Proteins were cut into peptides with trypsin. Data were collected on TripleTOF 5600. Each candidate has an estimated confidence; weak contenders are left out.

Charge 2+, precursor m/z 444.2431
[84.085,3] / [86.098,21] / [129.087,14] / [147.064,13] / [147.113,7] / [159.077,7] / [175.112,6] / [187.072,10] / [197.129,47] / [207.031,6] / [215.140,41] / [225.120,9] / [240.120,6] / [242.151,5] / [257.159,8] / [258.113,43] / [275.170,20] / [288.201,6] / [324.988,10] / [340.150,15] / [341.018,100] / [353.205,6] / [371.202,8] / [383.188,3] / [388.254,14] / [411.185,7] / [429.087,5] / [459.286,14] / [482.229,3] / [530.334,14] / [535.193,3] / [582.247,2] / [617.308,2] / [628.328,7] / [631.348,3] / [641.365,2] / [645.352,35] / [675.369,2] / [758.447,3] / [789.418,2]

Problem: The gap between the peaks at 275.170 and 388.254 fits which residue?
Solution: Observed 113.084, residue mass 113.084, matched to leucine or isoleucine (L/I).

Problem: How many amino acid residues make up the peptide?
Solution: 8 amino acid residues.

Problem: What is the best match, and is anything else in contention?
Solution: EIDAALQK, firm

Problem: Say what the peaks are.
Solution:
immonium L/I: 86.098
y1+: 147.113
internal-DA-CO: 159.077
internal-DA: 187.072
a2+: 215.140
b2-H2O+: 225.120
internal-LQ: 242.151
y5-NH3++: 257.159
y2+: 275.170
b3-H2O+: 340.150
y3+: 388.254
b4-H2O+: 411.185
y4+: 459.286
b5-H2O+: 482.229
y5+: 530.334
y6-NH3+: 628.328
y6+: 645.352
y7+: 758.447

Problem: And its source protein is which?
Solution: Nexilin (NEXN, E1BDF0), residues 546 to 553.

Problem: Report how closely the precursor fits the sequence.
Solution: Error -4.9 ppm vs. calculated m/z 444.2453.

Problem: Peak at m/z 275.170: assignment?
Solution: The peak at m/z 275.170 is assigned to y2+, which represents the last 2 residues (QK), charge 1+.